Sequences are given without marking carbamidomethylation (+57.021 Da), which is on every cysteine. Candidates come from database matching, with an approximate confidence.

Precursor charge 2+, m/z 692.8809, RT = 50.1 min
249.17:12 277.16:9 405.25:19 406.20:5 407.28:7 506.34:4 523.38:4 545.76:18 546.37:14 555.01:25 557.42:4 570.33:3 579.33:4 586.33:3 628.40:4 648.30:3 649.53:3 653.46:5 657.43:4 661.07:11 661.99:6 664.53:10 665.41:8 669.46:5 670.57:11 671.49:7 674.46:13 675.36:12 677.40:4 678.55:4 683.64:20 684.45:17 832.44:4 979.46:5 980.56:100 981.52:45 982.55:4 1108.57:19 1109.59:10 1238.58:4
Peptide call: YLQPTEFVFLK
Conf.: 99%
Mass error: +2.5 ppm
Matched intensity: 65%
Bonds covered: 6 of 10
Precursor neutral mass: 1383.747 Da
Residues whose order the peaks leave open: Y1-L2, P4-E6, F9-L10
Peak identities:
249.17 12 a2
277.16 9 b2
405.25 19 b3
406.20 5 b3 iso1
407.28 7 y3
506.34 4 y4
523.38 4 ?
545.76 18 y9-H2O^2
546.37 14 ?
555.01 25 y9^2
557.42 4 ?
570.33 3 ?
579.33 4 ?
586.33 3 b5-NH3
628.40 4 ?
648.30 3 ?
649.53 3 ?
653.46 5 y5
657.43 4 ?
661.07 11 ?
661.99 6 ?
664.53 10 ?
665.41 8 ?
669.46 5 ?
670.57 11 ?
671.49 7 ?
674.46 13 ?
675.36 12 ?
677.40 4 ?
678.55 4 ?
683.64 20 p-H2O^2
684.45 17 ?
832.44 4 ?
979.46 5 ?
980.56 100 y8
981.52 45 y8 iso1
982.55 4 ?
1108.57 19 y9
1109.59 10 y9 iso1
1238.58 4 b10

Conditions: Conditions of this sample: run type: standard; material: synthetic tryptic peptide pool. Acquired on Orbitrap Fusion ETD with CID. Fragments were measured at unit resolution, so match them within 0.5 m/z. These are synthetic peptides, not a digest.